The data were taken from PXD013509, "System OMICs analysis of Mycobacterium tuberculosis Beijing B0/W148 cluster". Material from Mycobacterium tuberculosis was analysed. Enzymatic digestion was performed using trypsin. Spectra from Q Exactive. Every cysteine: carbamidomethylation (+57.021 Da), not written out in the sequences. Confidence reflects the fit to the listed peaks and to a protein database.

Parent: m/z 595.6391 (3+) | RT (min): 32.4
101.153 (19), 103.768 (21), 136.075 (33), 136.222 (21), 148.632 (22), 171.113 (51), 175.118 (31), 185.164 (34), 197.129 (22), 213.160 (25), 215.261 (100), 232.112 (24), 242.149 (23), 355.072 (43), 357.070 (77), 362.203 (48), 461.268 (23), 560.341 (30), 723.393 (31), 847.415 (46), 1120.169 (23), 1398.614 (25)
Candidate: LGAPVGDQTVDGDVVSQK [strong]
Mods: none | Formula: C75H125N21O29 | Calculated monoisotopic mass: 1783.8952 Da | Precursor error: +0.1 ppm | Share of listed intensity explained: 29% | Backbone bonds with an ion: 6 of 17
Fragment ions:
171.113: b2
362.203: y3
847.415: y8
560.341: y5
461.268: y4
242.149: b3